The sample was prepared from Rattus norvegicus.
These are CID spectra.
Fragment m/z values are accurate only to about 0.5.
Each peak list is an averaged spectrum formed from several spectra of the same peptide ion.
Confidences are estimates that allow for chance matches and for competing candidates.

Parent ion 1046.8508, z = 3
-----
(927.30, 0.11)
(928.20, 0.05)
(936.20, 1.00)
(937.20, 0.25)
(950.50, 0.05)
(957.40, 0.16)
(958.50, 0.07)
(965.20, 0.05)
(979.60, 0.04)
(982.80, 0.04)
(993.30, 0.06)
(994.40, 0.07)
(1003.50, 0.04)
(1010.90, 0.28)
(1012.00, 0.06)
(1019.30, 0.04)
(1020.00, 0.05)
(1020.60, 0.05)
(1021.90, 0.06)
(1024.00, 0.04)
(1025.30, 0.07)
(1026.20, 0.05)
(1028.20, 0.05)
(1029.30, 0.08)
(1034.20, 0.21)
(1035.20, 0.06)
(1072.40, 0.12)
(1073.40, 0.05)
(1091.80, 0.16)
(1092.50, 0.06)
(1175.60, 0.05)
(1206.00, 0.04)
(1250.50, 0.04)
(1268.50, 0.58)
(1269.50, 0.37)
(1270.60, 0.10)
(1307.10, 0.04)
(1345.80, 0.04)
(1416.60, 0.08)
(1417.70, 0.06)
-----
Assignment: DRAEWADIDPVPQNDGPSPVVQIIYSEK, 90%
Molecular formula: C139H212N36O47
Calculated mass: 3137.5306 Da
Protein match: Protein farnesyltransferase/geranylgeranyltransferase type-1 subunit alpha (Fnta, Q04631)
Location: 68-95
Species: Rattus norvegicus
Order taken from the database: D1-I8, P10-V11, P12-D15, G16-S18, P19-V20, V21-I24, Y25-K28
What each peak is: 936.20 is y17++, 957.40 is b8+, 958.50 is b8+ isotope, 979.60 is y8+, 1034.20 is y19++, 1072.40 is b9+, 1073.40 is b9+ isotope, 1091.80 is y20++, 1175.60 is y10+, 1268.50 is b11+, 1269.50 is b11+ isotope, 1307.10 is b24++, 1416.60 is y13+, 1417.70 is y13+ isotope